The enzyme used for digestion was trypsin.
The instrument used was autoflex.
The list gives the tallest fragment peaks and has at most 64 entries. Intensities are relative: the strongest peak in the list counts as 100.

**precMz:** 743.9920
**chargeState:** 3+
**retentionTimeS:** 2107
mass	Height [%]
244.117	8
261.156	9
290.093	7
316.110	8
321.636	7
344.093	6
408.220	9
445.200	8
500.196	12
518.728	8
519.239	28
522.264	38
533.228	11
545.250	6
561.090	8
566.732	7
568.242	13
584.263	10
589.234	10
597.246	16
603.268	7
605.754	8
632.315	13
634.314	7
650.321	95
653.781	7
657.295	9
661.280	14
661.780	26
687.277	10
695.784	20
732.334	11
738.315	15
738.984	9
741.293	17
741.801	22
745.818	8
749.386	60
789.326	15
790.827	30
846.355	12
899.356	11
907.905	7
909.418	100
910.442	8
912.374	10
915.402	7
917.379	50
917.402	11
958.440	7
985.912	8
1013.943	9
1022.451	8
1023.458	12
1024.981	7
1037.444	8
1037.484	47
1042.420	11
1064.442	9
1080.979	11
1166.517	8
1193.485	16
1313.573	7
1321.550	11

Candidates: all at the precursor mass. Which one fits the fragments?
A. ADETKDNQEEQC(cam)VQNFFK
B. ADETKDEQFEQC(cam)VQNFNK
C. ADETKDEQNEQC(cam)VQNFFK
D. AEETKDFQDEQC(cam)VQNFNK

Answer: B (ADETKDEQFEQC(cam)VQNFNK). Matches among the b and y ions: 4 for A, 24 for B, 8 for C and 17 for D.

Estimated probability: 99%
Ion assignments:
| m/z | ion |
|---|---|
| 261.156 | y2 |
| 408.220 | y3 |
| 522.264 | y4 |
| 650.321 | y5 |
| 749.386 | y6 |
| 909.418 | y7 |
| 1037.484 | y8 |
| 519.239 | y8 2+ |
| 1166.517 | y9 |
| 1313.573 | y10 |
| 657.295 | y10 2+ |
| 1022.451 | y16 2+ |
| 316.110 | b3 |
| 545.250 | b5 |
| 789.326 | b7 |
| 917.379 | b8 |
| 1064.442 | b9 |
| 1193.485 | b10 |
| 597.246 | b10 2+ |
| 1321.550 | b11 |
| 661.280 | b11 2+ |
| 741.293 | b12 2+ |
| 790.827 | b13 2+ |
| 1042.420 | b17 2+ |
| 1013.943 | y16-NH3 2+ |
| 321.636 | b6-H2O 2+ |
| 899.356 | b8-H2O |
| 846.355 | b14-NH3 2+ |
| 738.315 | prec-NH3 3+ |
| 533.228 | int. QFEQ |
| 741.801 | b12 2+ iso1 |